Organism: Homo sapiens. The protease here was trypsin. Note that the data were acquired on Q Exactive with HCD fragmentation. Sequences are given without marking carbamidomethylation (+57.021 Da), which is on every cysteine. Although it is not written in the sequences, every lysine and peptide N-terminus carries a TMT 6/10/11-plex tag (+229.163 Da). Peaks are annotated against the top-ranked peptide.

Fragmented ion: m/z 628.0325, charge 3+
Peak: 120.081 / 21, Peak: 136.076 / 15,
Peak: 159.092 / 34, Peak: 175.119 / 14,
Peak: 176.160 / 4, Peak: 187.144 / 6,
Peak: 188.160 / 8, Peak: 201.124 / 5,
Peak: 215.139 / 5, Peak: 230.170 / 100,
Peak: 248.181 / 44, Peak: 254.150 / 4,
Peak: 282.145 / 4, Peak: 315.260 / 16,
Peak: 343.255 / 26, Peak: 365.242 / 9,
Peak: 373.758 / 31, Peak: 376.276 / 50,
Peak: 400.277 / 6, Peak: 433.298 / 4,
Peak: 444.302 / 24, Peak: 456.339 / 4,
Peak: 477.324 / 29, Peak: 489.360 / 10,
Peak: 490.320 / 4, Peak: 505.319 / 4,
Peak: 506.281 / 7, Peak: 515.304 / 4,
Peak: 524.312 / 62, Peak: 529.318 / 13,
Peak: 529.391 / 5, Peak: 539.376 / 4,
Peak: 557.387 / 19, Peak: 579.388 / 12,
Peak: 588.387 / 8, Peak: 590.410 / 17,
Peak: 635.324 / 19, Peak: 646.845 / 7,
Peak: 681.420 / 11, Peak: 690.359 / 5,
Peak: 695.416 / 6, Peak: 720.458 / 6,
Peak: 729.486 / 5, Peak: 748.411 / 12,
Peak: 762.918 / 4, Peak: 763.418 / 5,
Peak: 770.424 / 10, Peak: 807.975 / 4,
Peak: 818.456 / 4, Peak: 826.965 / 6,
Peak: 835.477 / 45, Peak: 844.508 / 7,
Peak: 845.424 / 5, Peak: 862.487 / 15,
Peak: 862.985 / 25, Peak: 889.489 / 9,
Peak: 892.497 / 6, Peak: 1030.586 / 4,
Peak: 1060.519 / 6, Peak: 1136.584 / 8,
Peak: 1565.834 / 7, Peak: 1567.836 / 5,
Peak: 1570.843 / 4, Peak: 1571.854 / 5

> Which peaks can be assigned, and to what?
y1 (376.28), y2 (477.32), y3 (590.41), y4²⁺ (373.76), y6²⁺ (524.31), y10²⁺ (770.42), b1 (343.26), b2 (444.30), b3 (557.39), b5 (835.48), b7 (1136.58), b8²⁺ (646.85), y4-NH3 (729.49), y4-NH3²⁺ (365.24), y5-NH3 (844.51), y6-NH3 (1030.59), y6-H2O²⁺ (515.30), b3-H2O (539.38), a1 (315.26), a3 (529.39), int. TI-CO (187.14), int. TI (215.14), immonium Y (136.08), immonium W (159.09), cleaved tag (230.17)

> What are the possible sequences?
1. LTIYDWDRLTK, very high, 99%

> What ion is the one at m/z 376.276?
m/z 376.276 is labelled y1, which refers to the last residue (K), charge 1+.